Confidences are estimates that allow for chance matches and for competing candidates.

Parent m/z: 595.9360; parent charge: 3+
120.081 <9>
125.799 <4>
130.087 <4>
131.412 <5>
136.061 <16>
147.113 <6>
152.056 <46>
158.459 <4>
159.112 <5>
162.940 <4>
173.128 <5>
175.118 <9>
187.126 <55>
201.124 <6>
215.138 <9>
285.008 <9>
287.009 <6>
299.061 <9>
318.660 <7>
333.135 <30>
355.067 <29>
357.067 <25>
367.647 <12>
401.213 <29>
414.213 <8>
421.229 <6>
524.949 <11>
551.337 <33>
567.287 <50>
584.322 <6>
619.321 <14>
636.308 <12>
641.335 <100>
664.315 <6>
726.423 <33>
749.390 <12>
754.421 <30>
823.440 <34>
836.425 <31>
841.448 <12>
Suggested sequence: ARGEIGGLSLS[+79.9663]PS[+79.9663]PER (confident)
Precursor mass error: +0.1 ppm | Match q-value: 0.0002
Peak assignments: y1 +R 175.118, y3 +PE 401.213, y5²⁺ +PS[+79.9663] 333.135, b4 414.213, b6 +IG 584.322, b7 +G 641.335, b8 +L 754.421, b9 +S 841.448, b9²⁺ 421.229, y6-H3PO4²⁺ 367.647, b6-NH3 567.287, b9-H2O 823.440, a8 726.423, int(LS-CO) 173.128, int(LS) 201.124

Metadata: The material is from Homo sapiens. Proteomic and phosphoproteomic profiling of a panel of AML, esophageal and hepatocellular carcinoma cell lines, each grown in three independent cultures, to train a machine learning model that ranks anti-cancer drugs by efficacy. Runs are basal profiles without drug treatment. Conditions of this sample: material: cancer cell line. The peptides result from digestion with trypsin. Instrument used: Q Exactive Plus.